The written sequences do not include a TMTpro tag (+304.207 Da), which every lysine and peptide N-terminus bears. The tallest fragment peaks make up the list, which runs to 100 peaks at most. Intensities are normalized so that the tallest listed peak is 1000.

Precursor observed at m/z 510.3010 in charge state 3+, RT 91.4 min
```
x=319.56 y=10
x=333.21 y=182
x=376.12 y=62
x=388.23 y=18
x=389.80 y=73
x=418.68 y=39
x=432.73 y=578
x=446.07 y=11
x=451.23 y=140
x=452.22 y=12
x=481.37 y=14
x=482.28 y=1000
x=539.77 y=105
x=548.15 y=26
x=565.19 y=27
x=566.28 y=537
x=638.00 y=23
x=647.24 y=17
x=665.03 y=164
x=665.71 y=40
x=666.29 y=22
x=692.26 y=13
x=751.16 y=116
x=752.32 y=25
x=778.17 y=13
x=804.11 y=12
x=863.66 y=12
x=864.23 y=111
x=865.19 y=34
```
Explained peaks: 333.21 [y3++] | 376.12 [b4++] | 389.80 [y4++] | 432.73 [b5++] | 451.23 [y1] | 482.28 [b6++] | 539.77 [b7++] | 548.15 [y2-H2O] | 566.28 [y2] | 638.00 [b3] | 665.03 [y3] | 751.16 [b4] | 752.32 [b4 isotope] | 864.23 [b5] | 865.19 [b5 isotope]
Putative peptide: M(ox)GEIIVDK
Confidence in the match: 0.99
Alternatives: nothing close
Modified residues: oxidation on M1
Molecular formula: C55[13C]14H119N11[15N]4O20S
Theoretical neutral mass: 1527.8828 Da
Mass error: -1.0 ppm
Share of listed intensity explained: 92%
Bond coverage: 5 of 7
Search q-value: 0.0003
Measured neutral mass: 1527.881 Da
Stretches of unproven order: M1-E3

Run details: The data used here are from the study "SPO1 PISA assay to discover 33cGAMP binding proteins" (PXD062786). Sample origin: Bacillus phage SPO1. Experimental condition: material: phage-infected cell lysate; extract: soluble protein after heat treatment (PISA); multiplexed conditions: buffer control, 3′3′-cGAMP 200 µM, 3′3′-cGG 200 µM; heat gradient 48–58 °C. Proteins were cut into peptides with trypsin. How were the spectra acquired? On Orbitrap Eclipse, using CID. Fragments were measured at unit resolution, so match them within 0.5 m/z.